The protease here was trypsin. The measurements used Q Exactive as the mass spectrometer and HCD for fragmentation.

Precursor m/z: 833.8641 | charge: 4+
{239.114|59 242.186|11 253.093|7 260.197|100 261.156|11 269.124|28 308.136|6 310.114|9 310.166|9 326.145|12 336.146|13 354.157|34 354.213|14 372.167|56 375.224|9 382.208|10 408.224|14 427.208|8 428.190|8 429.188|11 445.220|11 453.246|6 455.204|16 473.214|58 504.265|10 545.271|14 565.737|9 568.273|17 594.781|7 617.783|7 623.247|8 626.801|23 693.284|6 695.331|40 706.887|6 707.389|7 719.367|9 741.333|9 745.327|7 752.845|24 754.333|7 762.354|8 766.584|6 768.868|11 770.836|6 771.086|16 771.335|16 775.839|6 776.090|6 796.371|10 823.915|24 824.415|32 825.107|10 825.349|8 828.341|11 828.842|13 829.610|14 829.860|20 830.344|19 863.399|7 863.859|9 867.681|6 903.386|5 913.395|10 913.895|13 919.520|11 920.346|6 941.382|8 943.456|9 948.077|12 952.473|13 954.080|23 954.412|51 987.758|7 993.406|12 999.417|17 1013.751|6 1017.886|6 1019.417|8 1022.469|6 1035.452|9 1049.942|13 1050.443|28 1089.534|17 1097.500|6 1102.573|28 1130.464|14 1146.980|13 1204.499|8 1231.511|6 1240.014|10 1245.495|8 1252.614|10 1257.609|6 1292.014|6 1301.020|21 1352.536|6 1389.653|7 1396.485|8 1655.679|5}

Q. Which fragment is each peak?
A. y2 = 260.197, int(HT) = 239.114, b4 = 473.214, b3 = 372.167, y25+++ isotope = 954.412, y10++ = 695.331, b3-H2O = 354.157, y17++ isotope = 1050.443, int(PGN) = 269.124, y11++ = 752.845, y25+++ = 954.080, y9++ = 626.801, parent-NH3++++ isotope = 829.860, y16++ = 999.417, int(PGNIAD) = 568.273, y8 = 1089.534, b4-H2O = 455.204, parent-NH3++++ = 829.610, y8++ = 545.271, y14++ isotope = 913.895, y17++ = 1049.942, y7 = 952.473, y19++ = 1146.980, y12++ isotope = 828.842, int(SHT) = 326.145, y12++ = 828.341, a4 = 445.220, y2-H2O = 242.186, y4 = 504.265, y21++ = 1240.014, y14++ = 913.395, int(PGNI) = 382.208, y6 = 796.371, int(DGH) = 310.114, y3 = 375.224, b7 = 741.333, y13++ = 863.859, y20++ = 1204.499, y26+++ = 987.758, b15-H2O++ = 745.327, b15++ = 754.333, b12++ = 617.783, y10 = 1389.653, int(DH) = 253.093, b10-H2O = 1022.469, b11 = 1097.500, int(PGNIA) = 453.246, int(SHT-H2O) = 308.136, y21-NH3++ = 1231.511, y12 = 1655.679

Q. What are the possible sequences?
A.
* FSHTPGNIADGHTGDVAC(+47.98)DHYHRYEEDIK: 90%

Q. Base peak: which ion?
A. At m/z 260.197 the ion is y2, which denotes the last 2 residues (IK), charge 1+.

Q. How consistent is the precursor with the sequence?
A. Taking 833.8629 as the calculated m/z, the error equals +1.4 ppm.